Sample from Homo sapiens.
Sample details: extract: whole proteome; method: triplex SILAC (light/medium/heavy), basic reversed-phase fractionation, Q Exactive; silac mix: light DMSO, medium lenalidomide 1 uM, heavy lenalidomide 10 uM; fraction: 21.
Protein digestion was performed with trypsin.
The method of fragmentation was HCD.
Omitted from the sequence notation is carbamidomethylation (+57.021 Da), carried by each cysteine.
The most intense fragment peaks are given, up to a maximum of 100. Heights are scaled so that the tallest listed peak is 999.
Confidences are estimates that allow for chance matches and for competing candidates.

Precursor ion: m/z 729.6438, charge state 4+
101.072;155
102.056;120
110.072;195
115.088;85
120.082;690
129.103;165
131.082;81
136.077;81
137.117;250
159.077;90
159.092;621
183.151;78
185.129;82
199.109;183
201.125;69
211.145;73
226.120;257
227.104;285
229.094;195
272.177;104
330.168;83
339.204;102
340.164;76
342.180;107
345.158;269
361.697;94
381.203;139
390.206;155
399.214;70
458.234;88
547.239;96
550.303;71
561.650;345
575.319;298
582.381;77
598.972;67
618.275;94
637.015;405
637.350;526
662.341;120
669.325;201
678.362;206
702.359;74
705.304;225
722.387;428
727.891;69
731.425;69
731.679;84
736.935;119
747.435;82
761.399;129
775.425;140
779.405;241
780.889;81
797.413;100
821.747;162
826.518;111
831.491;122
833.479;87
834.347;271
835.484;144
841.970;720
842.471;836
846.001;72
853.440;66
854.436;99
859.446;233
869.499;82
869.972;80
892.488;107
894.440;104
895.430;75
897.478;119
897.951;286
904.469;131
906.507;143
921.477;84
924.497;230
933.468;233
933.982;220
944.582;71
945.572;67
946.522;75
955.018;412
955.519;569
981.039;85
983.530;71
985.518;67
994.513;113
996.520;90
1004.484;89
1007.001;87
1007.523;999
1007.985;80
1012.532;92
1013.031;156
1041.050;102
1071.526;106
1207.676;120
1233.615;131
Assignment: IPQPNQTLDPEPQHLSLTALFGKQDK (prob. 99%)
Modifications: none | Precursor error: +9.3 ppm | Explained intensity: 53% | Protein: mRNA-decapping enzyme 1B (DCP1B, Q8IZD4) | Position in protein: 212-237 | Observed mass: 2914.546 Da | Order taken from the database: I1-P2, P4-N5, P10-E11, P12-L15, S16-T18, G22-K23, Q24-K26
Peaks accounted for:
101.072 → imm Q
102.056 → imm E
110.072 → imm H
120.082 → imm F
129.103 → y1-H2O
183.151 → a2
211.145 → b2
330.168 → int(TLD)
339.204 → b3
340.164 → int(QPN)
361.697 → y6++
390.206 → y3
550.303 → b5
561.650 → y15+++
575.319 → y5
637.015 → y17+++
637.350 → y17+++ M+1
669.325 → int(PNQTLD)
678.362 → b6
702.359 → int(PEPQHL)
722.387 → y6
761.399 → b7-H2O
779.405 → b7
841.970 → y15++
842.471 → y15++ M+1
892.488 → b8
897.478 → y16-H2O++
906.507 → y8
955.018 → y17++
955.519 → y17++ M+1
996.520 → b18-H2O++
1007.523 → b9
1012.532 → y18++
1013.031 → y18++ M+1
1041.050 → b19++
1207.676 → y11
1233.615 → b11